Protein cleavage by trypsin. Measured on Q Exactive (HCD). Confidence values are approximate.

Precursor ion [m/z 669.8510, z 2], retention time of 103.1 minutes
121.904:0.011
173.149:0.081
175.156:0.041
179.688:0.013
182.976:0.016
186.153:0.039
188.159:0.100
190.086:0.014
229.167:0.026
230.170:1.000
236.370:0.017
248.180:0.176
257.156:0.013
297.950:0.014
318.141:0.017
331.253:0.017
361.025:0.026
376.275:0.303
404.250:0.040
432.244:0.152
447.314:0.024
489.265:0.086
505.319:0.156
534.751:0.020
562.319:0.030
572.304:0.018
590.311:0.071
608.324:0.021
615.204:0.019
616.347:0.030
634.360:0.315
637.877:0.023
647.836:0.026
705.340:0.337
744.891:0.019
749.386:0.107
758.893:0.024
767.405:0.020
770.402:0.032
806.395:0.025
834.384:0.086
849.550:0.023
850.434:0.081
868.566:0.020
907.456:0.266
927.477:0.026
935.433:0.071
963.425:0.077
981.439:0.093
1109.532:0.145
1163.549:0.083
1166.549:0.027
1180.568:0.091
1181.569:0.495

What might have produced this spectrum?
(+229.16)-W(+15.99)GTDEEK(+229.16)
Confidence in the match: probable
Close rivals: n/a

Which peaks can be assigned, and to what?
230.170 (cleaved tag), 376.275 (y1), 404.250 (a1), 432.244 (b1), 489.265 (b2), 505.319 (y2), 562.319 (a3), 572.304 (b3-H2O), 590.311 (b3), 616.347 (y3-H2O), 634.360 (y3), 705.340 (b4), 749.386 (y4), 834.384 (b5), 850.434 (y5), 907.456 (y6), 935.433 (a6), 963.425 (b6)

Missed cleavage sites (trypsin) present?
None were missed.